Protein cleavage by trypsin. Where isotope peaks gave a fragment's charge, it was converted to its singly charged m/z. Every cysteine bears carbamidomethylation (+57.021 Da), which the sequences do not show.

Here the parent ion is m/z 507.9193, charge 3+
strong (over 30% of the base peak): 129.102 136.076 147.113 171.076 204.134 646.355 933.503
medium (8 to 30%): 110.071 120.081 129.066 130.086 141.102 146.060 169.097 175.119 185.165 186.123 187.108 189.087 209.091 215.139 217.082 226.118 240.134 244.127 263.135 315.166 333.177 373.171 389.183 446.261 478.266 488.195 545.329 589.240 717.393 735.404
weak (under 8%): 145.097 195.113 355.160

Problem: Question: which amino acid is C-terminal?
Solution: Lysine [K].

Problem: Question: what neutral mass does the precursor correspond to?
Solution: 1520.736 Da, found by subtracting 1.00728 from the m/z and multiplying the difference by 3.

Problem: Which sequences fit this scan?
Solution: TDDKEPTW(kyn)VLEGK, 0.90

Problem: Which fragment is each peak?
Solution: y1-H2O 129.102 | y2 204.134 | y8 933.503 | y1 147.113 | y3-H2O 315.166 | a2 189.087 | y4 446.261 | b2 217.082 | y1-NH3 130.086 | y3 333.177 | y5 545.329 | int. PTW(kyn) 389.183 | int. DKE 373.171 | y6-H2O 717.393 | y2-H2O 186.123 | int. DDKE 488.195 | b5 589.240 | y2-NH3 187.108 | y6 735.404 | int. DKE-H2O 355.160

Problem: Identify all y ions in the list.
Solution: y1, y2, y3, y4, y5, y6 and y8.

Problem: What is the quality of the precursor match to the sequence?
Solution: Computed m/z 507.9192, giving +0.1 ppm error.

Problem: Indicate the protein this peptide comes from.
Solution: RNA polymerase II transcriptional coactivator (LOC118265624, A0A2H1V6G4, Spodoptera frugiperda), residues 36 to 48.

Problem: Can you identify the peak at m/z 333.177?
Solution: The peak at m/z 333.177 comes from y3, that is, the last 3 residues (EGK), charge 1+.